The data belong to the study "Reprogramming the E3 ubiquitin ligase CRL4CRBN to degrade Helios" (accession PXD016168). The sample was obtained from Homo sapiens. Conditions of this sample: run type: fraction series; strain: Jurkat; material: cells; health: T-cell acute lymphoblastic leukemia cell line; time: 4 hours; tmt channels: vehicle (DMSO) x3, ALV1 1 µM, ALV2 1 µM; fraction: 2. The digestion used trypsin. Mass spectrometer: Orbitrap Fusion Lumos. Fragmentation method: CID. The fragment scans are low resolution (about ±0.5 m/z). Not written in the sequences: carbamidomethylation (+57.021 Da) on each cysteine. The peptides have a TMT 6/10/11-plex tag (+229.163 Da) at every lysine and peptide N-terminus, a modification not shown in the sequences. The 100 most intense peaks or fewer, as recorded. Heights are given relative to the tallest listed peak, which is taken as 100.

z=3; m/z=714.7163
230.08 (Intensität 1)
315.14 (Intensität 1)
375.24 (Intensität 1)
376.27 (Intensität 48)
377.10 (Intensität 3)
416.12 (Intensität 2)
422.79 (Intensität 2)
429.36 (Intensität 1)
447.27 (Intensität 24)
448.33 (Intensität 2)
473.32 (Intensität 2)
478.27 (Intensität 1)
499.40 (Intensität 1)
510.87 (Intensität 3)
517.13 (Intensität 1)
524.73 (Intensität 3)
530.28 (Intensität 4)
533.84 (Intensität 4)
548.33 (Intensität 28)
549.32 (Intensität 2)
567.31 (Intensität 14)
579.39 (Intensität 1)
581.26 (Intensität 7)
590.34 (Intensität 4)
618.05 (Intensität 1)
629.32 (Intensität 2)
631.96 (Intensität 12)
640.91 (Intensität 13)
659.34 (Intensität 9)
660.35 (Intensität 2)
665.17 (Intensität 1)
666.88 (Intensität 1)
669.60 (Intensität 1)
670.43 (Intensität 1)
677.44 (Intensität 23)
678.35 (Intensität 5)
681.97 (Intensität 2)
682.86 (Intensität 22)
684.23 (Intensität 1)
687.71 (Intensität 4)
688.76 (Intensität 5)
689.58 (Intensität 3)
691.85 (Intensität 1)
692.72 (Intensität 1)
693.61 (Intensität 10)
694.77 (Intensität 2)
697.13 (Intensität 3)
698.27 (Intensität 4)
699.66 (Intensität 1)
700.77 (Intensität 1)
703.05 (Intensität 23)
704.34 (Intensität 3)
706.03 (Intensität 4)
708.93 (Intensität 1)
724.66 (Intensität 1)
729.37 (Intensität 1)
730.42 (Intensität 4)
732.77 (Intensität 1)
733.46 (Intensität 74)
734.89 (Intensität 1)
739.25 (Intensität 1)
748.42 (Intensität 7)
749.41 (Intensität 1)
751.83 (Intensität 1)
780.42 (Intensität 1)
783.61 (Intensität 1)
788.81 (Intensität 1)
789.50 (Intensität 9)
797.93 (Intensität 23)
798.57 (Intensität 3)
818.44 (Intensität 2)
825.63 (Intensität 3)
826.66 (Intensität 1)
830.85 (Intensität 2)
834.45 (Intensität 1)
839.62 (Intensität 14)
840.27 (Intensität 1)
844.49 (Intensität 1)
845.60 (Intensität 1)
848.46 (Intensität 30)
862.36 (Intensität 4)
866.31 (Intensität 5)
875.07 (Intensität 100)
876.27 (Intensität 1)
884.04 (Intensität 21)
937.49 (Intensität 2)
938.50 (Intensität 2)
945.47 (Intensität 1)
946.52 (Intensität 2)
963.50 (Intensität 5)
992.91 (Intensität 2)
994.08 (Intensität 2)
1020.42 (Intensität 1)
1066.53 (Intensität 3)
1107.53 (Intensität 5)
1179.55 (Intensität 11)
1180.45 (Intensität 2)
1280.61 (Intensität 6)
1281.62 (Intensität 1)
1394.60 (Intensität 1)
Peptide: TFTTQET(+27.99)ITNAETAK (weak); alternatively TFTT(+27.99)QETITNAETAK (very weak); alternatively TFT(+27.99)TQETITNAETAK (very weak)
Protein match: Glucose-6-phosphate isomerase (GPI, P06744); Measured neutral mass: 2141.127 Da
Ions assigned, assuming the first:
* 376.27 = y1
* 447.27 = y2
* 548.33 = y3
* 677.44 = y4
* 748.42 = y5
* 862.36 = y6
* 963.50 = y7
* 937.49 = b6
* 1066.53 = b7
* 533.84 = b7^2
* 1179.55 = b8
* 590.34 = b8^2
* 1280.61 = b9
* 640.91 = b9^2
* 733.46 = b11^2
* 797.93 = b12^2
* 848.46 = b13^2
* 884.04 = b14^2
* 730.42 = y5-H2O
* 473.32 = y7-H2O^2
* 524.73 = b7-H2O^2
* 581.26 = b8-H2O^2
* 631.96 = b9-H2O^2
* 839.62 = b13-H2O^2
* 875.07 = b14-H2O^2
* 377.10 = y1 isotope
* 448.33 = y2 isotope
* 549.32 = y3 isotope
* 678.35 = y4 isotope
* 749.41 = y5 isotope
* 938.50 = b6 isotope
* 1180.45 = b8 isotope
* 1281.62 = b9 isotope